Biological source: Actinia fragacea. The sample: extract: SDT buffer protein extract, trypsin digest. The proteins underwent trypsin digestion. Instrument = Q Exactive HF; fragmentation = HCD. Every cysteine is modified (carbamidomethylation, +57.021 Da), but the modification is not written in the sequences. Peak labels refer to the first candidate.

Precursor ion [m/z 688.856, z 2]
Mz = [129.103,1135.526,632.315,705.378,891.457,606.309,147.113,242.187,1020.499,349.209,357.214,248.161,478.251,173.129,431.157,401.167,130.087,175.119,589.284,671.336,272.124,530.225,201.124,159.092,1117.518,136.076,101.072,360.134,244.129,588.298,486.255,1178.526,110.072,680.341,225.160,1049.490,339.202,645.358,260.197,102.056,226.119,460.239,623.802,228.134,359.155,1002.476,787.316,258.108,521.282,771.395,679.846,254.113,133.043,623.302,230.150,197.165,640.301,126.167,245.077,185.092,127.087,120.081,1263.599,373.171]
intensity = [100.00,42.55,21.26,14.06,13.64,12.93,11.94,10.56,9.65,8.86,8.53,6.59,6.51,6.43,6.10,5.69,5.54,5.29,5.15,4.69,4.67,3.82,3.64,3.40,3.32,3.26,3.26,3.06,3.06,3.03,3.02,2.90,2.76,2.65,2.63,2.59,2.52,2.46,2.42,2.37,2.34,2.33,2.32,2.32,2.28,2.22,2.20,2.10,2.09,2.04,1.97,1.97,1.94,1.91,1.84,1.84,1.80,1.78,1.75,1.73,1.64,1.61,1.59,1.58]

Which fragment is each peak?
y1 +K: 147.113
y2 +T: 248.161
y3 +T: 349.209
y4 +E: 478.251
y5 +Q: 606.309
y6 +V: 705.378
y7 +W: 891.457
y8 +E: 1020.499
y9 +D: 1135.526
y10^2 +K: 632.315
b2 +LK: 242.187
b3 +D: 357.214
b4 +E: 486.255
y1-H2O: 129.103
y1-NH3: 130.087
y2-H2O: 230.150
y4-H2O: 460.239
y5-H2O: 588.298
y5-NH3: 589.284
y9-H2O: 1117.518
y10-NH3^2: 623.802
b2-NH3: 225.160
b3-H2O: 339.202
precursor-H2O^2: 679.846
precursor-NH3^2: 680.341
internal VQ: 228.134
internal KD: 244.129
internal DE: 245.077
internal QE: 258.108
internal QET: 359.155
internal KDE: 373.171
internal DEW: 431.157
internal DEWV: 530.225
imm(Q): 101.072
imm(E): 102.056
imm(W): 159.092

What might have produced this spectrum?
LKDEWVQETTK
Confidence: near certain
Runners-up: none found

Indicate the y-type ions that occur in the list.
y1, y2, y3, y4, y5, y6, y7, y8, y9 and y10.

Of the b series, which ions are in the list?
b2, b3 and b4.